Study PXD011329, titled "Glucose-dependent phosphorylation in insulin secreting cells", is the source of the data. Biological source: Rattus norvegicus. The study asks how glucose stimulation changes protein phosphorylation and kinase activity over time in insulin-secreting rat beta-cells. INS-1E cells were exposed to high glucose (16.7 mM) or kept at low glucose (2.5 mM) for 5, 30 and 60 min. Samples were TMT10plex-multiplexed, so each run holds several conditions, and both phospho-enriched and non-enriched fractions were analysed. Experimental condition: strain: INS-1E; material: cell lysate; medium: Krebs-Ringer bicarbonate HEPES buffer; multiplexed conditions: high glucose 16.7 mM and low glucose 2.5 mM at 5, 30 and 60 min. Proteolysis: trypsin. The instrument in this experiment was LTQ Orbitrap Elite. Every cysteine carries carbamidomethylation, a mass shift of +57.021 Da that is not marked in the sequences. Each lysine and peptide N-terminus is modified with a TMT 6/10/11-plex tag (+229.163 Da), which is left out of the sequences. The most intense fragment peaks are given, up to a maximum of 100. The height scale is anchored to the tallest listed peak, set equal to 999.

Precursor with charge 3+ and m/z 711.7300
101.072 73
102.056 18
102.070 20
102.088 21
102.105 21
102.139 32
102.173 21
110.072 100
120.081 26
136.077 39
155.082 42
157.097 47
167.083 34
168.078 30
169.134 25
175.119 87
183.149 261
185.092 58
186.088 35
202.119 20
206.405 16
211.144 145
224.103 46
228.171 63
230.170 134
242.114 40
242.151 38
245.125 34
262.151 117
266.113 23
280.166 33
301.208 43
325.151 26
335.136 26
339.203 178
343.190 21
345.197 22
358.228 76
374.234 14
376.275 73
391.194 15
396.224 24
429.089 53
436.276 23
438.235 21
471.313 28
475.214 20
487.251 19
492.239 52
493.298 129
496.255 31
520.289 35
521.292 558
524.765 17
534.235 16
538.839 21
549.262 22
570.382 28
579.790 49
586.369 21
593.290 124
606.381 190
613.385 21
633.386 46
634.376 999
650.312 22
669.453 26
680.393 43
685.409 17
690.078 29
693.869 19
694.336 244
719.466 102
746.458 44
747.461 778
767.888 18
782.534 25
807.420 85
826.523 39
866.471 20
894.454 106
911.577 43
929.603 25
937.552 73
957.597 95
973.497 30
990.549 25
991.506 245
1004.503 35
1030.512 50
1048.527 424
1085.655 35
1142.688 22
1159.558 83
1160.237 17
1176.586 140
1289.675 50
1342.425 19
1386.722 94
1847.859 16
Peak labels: y1 = 175.119; y2 = 262.151; y3 = 391.194; y4 = 492.239; y5 = 593.290; y6 = 694.336; y7 = 807.420; y8 = 894.454; y9 = 991.506; y9(2+) = 496.255; y10 = 1048.527; y10(2+) = 524.765; y11 = 1176.586; y12 = 1289.675; y13 = 1386.722; y13(2+) = 693.869; b1 = 301.208; b2 = 358.228; b3 = 521.292; b4 = 634.376; b5 = 747.461; b7 = 957.597; b8 = 1085.655; y2-NH3 = 245.125; y4-NH3 = 475.214; y9-H2O = 973.497; y9-H2O(2+) = 487.251; y10-H2O = 1030.512; y11-NH3 = 1159.558; y11-H2O(2+) = 579.790; a3 = 493.298; a4 = 606.381; a5 = 719.466; a7 = 929.603; int. GP = 155.082; int. PS-CO = 157.097; int. PS-H2O = 167.083; int. IP-CO = 183.149; int. PS = 185.092; int. QG = 186.088; int. IP = 211.144; int. GPS-H2O = 224.103; int. GPS = 242.114; int. LQ = 242.151; int. PLQ = 339.203; int. PLQG = 396.224; immonium Q = 101.072; immonium E = 102.056; immonium Y = 136.077; whole tag = 230.170
Possible identities:
* AGYIIPLQGPSLTTTESR: very high, 99%
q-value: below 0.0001; Protein match: Lysosomal alpha-glucosidase (Gaa, Q6P7A9); Position in protein: 821-838; Organism: Rattus norvegicus; Measured neutral mass: 2132.168 Da